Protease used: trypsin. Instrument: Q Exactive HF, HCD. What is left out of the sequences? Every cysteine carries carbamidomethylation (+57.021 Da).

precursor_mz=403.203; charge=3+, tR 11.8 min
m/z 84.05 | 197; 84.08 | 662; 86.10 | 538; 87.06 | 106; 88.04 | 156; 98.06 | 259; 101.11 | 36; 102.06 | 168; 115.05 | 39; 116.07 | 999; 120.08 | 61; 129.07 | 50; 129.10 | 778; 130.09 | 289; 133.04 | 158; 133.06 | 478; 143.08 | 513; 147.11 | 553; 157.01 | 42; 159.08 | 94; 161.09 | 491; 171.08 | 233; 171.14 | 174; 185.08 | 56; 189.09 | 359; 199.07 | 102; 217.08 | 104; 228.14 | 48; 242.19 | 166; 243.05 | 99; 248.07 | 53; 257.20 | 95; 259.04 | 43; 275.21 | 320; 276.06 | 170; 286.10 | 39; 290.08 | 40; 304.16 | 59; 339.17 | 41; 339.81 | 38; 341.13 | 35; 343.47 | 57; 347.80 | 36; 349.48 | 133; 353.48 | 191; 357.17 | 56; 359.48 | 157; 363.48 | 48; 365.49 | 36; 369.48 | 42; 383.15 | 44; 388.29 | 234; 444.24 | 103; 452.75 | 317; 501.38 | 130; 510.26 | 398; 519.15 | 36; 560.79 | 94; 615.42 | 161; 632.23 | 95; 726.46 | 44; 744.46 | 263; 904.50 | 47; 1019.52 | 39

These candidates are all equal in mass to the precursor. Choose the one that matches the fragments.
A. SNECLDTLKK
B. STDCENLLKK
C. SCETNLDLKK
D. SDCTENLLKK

Candidate B, STDCENLLKK.

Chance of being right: 0.99
What each peak is: 129.10 -> y1-H2O, 84.08 -> immonium K-NH3, 147.11 -> y1, 86.10 -> immonium L/I, 161.09 -> a2, 510.26 -> y8^2+, 189.09 -> b2, 275.21 -> y2, 452.75 -> y7^2+, 130.09 -> y1-NH3, 744.46 -> y6, 388.29 -> y3, 171.08 -> b2-H2O, 84.05 -> immonium E-H2O, 102.06 -> immonium E, 615.42 -> y5, 133.04 -> immonium C(cam), 88.04 -> immonium D, 501.38 -> y4, 87.06 -> immonium N, 444.24 -> y7-NH3^2+, 257.20 -> y2-H2O, 560.79 -> y9^2+, 904.50 -> y7, 726.46 -> y6-H2O, 1019.52 -> y8, 286.10 -> b3-H2O, 101.11 -> immonium K